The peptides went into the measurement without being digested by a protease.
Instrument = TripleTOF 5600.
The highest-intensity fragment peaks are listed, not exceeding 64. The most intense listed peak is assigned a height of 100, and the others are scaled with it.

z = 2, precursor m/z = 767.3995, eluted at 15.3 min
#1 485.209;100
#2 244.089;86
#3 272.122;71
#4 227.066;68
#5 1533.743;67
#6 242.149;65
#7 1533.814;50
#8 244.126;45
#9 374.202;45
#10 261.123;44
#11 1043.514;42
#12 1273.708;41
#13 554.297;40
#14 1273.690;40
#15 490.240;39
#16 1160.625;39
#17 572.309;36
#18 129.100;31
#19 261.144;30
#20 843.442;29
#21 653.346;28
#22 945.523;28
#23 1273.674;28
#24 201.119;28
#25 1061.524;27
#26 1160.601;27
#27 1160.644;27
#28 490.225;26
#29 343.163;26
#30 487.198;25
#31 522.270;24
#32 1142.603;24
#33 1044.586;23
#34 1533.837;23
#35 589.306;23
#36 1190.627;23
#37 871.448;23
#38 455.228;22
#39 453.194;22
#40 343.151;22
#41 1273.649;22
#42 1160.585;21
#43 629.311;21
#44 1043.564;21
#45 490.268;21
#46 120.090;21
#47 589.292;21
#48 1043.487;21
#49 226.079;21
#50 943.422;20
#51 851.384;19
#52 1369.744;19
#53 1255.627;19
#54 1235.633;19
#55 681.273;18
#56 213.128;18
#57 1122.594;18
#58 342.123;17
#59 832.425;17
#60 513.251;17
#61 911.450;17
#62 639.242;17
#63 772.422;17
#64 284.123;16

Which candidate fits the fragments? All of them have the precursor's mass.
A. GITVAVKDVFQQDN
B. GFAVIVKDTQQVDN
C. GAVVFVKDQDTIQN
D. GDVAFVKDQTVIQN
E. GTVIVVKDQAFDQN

Answer: D
Looking at matched b and y ions, we get 0 for A, 0 for B, 4 for C, 11 for D and 2 for E.

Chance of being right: 0.99
Peak annotations:
244.09,y2-NH3
244.13,a3
261.12,y2
272.12,b3
343.16,b4
374.20,y3
490.23,b5
490.27,internal-FVKD
522.27,b10-H2O 2+
589.29,b6
832.43,b8
1043.51,b10-H2O
1044.59,y9
1061.52,b10
1142.60,b11-H2O
1160.60,b11
1273.67,b12